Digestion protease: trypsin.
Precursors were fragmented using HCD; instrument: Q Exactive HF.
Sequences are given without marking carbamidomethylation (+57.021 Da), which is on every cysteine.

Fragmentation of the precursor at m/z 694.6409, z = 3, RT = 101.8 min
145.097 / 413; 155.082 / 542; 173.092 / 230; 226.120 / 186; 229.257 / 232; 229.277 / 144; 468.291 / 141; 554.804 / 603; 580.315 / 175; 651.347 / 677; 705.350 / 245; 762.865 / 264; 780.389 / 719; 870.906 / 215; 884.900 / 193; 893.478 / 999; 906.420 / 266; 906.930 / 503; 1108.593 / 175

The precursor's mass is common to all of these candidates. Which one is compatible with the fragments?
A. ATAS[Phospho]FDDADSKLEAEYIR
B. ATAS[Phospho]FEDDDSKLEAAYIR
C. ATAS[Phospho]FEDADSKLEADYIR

The answer is ATAS[Phospho]FDDADSKLEAEYIR, option A. Matched b and y ions by option: 9 for A, 2 for B and 2 for C.

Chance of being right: 98%
Peak annotations:
- a2, 145.097
- b2-H2O, 155.082
- b2, 173.092
- b3-H2O, 226.120
- y9^2, 554.804
- y4, 580.315
- y5, 651.347
- y12^2, 705.350
- y13^2, 762.865
- y6, 780.389
- y15-H3PO4^2, 870.906
- y7, 893.478
- y16-H3PO4^2, 906.420
- y16-H3PO4^2 M+1, 906.930
- y9, 1108.593